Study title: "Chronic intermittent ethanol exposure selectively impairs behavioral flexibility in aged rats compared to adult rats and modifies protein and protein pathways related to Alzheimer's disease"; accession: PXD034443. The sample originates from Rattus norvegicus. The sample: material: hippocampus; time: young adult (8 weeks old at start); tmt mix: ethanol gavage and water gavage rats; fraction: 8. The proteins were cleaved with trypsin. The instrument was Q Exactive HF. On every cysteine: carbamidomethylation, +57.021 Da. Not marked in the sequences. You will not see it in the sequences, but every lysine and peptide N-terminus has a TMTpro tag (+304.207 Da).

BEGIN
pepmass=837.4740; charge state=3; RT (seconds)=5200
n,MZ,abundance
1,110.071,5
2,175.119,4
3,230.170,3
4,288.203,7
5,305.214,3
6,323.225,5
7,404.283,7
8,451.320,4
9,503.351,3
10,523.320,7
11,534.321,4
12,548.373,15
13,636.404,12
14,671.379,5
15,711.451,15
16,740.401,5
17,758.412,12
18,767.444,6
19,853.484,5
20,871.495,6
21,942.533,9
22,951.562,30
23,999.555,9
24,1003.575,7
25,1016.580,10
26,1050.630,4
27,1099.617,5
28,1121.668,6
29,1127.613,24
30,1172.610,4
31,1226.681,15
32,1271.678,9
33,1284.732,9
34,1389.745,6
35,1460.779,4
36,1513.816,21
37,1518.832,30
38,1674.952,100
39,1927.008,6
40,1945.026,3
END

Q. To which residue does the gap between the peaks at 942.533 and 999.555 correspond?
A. Gap 57.022: glycine (G), residue mass 57.021.

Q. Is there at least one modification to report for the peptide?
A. No, none to report.

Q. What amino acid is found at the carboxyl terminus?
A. R, arginine.

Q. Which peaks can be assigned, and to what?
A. y1 at 175.119 | y2 at 288.203 | y8 at 951.562 | y9 at 1050.630 | y10 at 1121.668 | y11 at 1284.732 | b2 at 534.321 | b3 at 671.379 | b4 at 758.412 | b5 at 871.495 | b6 at 942.533 | b7 at 999.555 | b8 at 1127.613 | b9 at 1226.681 | b10 at 1389.745 | b11 at 1460.779 | b4-H2O at 740.401 | b5-H2O at 853.484 | a8 at 1099.617 | imm(H) at 110.071 | intact tag at 305.214

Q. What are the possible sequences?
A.
1. TQHSLAGQVYAVPLIQPDLR (0.99)